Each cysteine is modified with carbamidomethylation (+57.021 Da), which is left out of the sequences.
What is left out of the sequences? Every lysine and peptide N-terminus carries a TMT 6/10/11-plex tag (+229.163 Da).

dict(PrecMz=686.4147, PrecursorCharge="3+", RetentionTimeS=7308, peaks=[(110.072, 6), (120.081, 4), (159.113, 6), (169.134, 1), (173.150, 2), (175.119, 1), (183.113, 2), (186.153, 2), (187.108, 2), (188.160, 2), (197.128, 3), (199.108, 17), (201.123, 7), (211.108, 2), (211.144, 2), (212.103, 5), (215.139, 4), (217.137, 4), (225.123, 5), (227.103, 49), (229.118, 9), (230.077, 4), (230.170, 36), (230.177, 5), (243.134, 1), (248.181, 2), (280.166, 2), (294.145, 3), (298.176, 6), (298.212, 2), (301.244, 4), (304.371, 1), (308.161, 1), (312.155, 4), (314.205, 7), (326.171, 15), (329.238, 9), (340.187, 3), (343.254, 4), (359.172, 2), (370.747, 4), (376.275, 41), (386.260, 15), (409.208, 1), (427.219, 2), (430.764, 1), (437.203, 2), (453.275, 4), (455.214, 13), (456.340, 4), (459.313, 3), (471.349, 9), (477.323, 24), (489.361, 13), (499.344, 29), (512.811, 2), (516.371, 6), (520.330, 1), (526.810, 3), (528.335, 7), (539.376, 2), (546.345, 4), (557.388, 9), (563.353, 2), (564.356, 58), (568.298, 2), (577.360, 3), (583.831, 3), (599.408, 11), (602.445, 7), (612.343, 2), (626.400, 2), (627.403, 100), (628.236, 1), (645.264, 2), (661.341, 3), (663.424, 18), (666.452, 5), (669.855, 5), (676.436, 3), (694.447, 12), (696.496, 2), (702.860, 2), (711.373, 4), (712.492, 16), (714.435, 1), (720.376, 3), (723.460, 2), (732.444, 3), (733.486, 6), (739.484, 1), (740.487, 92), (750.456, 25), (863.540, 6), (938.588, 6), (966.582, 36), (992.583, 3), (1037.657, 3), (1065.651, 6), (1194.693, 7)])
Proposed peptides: {"VGIQLPEVELSVSTK": "99%"}
PTMs: only the fixed ones
Molecular formula: C87[13C]8H163N19[15N]2O28
Monoisotopic mass: 2056.2186 Da
Precursor error: +1.8 ppm
Bonds covered: 13 of 14
Organism: Homo sapiens
Order not shown by the fragments: P6-E7
Assigned peaks: 159.113 (int. SV-CO), 183.113 (int. LS-H2O), 187.108 (int. SV), 199.108 (int. PE-CO), 201.123 (int. LS), 211.108 (int. EV-H2O), 211.144 (int. LP), 215.139 (int. EL-CO), 225.123 (int. EL-H2O), 227.103 (int. PE), 229.118 (int. EV), 230.170 (whole tag), 243.134 (int. EL), 301.244 (a1), 308.161 (int. PEV-H2O), 326.171 (int. PEV), 329.238 (b1), 340.187 (int. LPE), 376.275 (y1), 386.260 (b2), 455.214 (int. PEVE), 459.313 (y2-H2O), 471.349 (a3), 477.323 (y2), 499.344 (b3), 546.345 (y3-H2O), 564.356 (y3), 568.298 (int. PEVEL), 599.408 (a4), 627.403 (b4), 663.424 (y4), 712.492 (a5), 723.460 (b5-NH3), 732.444 (y5-H2O), 740.487 (b5), 750.456 (y5), 863.540 (y6), 938.588 (a7), 966.582 (b7), 992.583 (y7), 1037.657 (a8), 1065.651 (b8), 1194.693 (b9)

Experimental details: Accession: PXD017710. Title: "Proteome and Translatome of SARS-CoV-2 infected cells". This one is from Homo sapiens. Sample conditions: run type: fraction series; material: cells; fraction: 5. Peptides were generated by digestion with trypsin. Instrument: Q Exactive HF; fragmentation: HCD.